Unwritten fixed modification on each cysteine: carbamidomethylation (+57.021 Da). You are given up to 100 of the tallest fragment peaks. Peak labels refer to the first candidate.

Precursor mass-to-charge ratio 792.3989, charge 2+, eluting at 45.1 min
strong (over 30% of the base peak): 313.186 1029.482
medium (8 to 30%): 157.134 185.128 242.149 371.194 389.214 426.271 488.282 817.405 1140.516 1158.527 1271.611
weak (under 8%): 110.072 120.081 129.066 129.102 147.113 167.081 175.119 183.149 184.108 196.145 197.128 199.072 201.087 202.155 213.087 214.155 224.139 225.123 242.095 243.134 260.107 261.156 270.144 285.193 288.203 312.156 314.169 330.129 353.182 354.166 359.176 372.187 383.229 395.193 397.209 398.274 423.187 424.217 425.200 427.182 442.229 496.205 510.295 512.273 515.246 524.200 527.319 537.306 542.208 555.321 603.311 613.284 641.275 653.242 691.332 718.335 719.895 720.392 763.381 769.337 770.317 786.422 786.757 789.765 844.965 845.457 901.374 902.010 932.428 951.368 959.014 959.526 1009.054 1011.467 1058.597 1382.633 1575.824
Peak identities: 147.113 (y(1) +K), 261.156 (y(3) +GG), 389.214 (y(4) +Q), 488.282 (y(5) +V), 603.311 (y(6) +D), 718.335 (y(7) +D), 817.405 (y(8) +V), 932.428 (y(9) +D), 1029.482 (y(10) +P), 515.246 (y(10) 2+), 1158.527 (y(11) +E), 1271.611 (y(12) +I), 185.128 (b(2) +AI), 313.186 (b(3) +Q), 426.271 (b(4) +I), 129.102 (y(1)-H2O), 372.187 (y(4)-NH3), 1011.467 (y(10)-H2O), 1140.516 (y(11)-H2O), 1382.633 (y(13)-NH3), 691.332 (y(13)-H2O 2+), 537.306 (b(5)-H2O), 157.134 (a(2)), 285.193 (a(3)), 398.274 (a(4)), 213.087 (int(PD)), 214.155 (int(IQ-CO)), 225.123 (int(IE-H2O)), 242.149 (int(IQ)), 243.134 (int(IE)), 312.156 (int(PDV)), 330.129 (int(DVD)), 353.182 (int(QIE-H2O)), 371.194 (int(QIE)), 427.182 (int(PDVD)), 542.208 (int(PDVDD)), 641.275 (int(PDVDDV))
Best hit: AIQIEPDVDDVQGGK
How sure: firm
Not ruled out: n/a
Elemental formula: C67H110N18O26 | Monoisotopic mass: 1582.7839 Da | Error: -0.4 ppm | Explained intensity: 78% | Backbone bonds with an ion: 12 of 14 | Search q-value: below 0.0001 | Protein match: Exonuclease domain-containing protein (SMACR_05533, A0A8S9A078) | Location: 598-612 | Neutral mass: 1582.783 Da | Residues the ladder does not order: A1-I2

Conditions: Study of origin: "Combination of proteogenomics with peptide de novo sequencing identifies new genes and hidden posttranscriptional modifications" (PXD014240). This sample is of Sordaria macrospora origin. Experimental condition: strain: R19027 (wild type); genotype: wild type; genome: PRJNA391581; material: mycelium; time: 7 days; medium: BMM liquid medium; method: trypsin digestion, pH 8. The sample was digested using trypsin.